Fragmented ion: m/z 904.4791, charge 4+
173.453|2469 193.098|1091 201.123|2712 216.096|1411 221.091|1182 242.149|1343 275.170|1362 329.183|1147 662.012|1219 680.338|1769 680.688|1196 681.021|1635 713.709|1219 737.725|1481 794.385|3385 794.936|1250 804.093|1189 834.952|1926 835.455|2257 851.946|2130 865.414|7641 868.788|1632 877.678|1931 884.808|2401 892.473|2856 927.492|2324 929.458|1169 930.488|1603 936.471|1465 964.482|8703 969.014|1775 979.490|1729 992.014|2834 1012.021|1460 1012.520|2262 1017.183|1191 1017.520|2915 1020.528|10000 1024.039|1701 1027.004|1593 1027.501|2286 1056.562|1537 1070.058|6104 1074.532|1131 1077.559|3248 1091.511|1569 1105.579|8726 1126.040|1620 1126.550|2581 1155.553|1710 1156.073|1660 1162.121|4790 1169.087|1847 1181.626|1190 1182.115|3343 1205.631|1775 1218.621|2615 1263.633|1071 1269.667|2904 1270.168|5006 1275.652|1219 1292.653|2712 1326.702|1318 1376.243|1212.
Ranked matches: {"ARDAGIPTFLIDREINAEGVAISQIVANNYQGAK": 0.90}
Elemental formula: C158H256N46O51
Error: +0.6 ppm
Matched intensity: 60%
From protein: D-ribose ABC transporter substrate-binding protein (WMQ36_02005, A0ABV1D021)
Position in protein: 151-184
Measured neutral mass: 3613.887 Da
Fragment assignments:
* 275.170 = y3
* 680.338 = y6
* 794.385 = y7
* 865.414 = y8
* 964.482 = y9
* 1077.559 = y10
* 1205.631 = y11
* 1292.653 = y12
* 834.952 = b15++
* 927.492 = b17++
* 992.014 = b18++
* 1020.528 = b19++
* 680.688 = b19+++
* 1070.058 = b20++
* 713.709 = b20+++
* 1105.579 = b21++
* 1162.121 = b22++
* 804.093 = b23+++
* 1269.667 = b24++
* 201.123 = y2-NH3
* 1012.021 = b19-NH3++
* 216.096 = int. SQ
* 242.149 = int. QI
* 329.183 = int. ISQ
* 681.021 = b19+++ isotope
* 835.455 = b15++ isotope
* 1012.520 = b19-NH3++ isotope
* 1270.168 = b24++ isotope

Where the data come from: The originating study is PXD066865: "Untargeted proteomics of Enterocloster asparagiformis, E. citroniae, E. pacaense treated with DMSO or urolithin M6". Sample details: material: cell lysate; treatment: vehicle (DMSO); time: 4 h. The peptides result from digestion with trypsin. The mass spectrometer used for acquisition was Orbitrap Fusion.